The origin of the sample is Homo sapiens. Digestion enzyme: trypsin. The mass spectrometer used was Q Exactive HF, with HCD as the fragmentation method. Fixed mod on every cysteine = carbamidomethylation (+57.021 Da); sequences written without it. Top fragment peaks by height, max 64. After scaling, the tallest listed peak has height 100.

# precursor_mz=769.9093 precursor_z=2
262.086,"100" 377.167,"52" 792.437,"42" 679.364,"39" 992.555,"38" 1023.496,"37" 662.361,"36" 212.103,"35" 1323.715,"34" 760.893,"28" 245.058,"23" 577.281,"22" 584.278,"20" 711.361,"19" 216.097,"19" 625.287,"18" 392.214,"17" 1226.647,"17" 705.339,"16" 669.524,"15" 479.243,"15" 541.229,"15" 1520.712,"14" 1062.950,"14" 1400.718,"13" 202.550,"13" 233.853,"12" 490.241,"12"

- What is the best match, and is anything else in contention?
  QSPSFK(+72.02)LSLSSGTK
Est. probability: 0.90
Other possibilities: none

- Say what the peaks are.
  392.21 y_4, 479.24 y_5, 679.36 y_7, 792.44 y_8, 992.56 y_9, 1226.65 y_11, 1323.72 y_12, 662.36 y_12++, 216.10 b_2, 760.89 precursor-H2O++